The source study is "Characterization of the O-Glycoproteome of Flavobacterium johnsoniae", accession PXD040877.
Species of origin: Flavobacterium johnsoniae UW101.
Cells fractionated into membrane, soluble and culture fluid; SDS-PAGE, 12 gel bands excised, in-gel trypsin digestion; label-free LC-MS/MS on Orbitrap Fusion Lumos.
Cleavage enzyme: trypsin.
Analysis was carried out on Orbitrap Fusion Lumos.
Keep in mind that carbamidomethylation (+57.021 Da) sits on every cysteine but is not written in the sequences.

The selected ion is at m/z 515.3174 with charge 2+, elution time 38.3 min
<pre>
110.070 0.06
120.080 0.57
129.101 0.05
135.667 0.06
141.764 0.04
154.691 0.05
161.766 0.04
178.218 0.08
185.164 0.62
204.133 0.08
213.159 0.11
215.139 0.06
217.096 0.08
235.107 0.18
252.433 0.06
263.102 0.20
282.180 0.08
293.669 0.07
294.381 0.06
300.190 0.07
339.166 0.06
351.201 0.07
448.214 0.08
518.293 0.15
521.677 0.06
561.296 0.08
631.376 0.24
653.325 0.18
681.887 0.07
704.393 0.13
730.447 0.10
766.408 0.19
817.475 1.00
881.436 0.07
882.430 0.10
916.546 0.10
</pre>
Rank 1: IVSVLTERI
ID confidence: 99%
Close rivals: none found
Chemical formula: C46H84N12O14
Monoisotopic mass: 1028.6230 Da
Bonds covered: 5 of 8
Observed mass: 1028.620 Da
Residues whose order the peaks leave open: T6-I9
Peaks accounted for:
- a2, 185.164
- b2, 213.159
- internal LT, 215.139
- b3-H2O, 282.180
- b3, 300.190
- y4, 518.293
- y5, 631.376
- y6, 730.447
- y7, 817.475
- y8, 916.546
Apparently also in the isolation window: FDLSNTFGK, 2+, precursor 514.75. Ions: y2 204.133, b2 263.102, y3 351.201, y6 653.325, y7 766.408, y8 881.436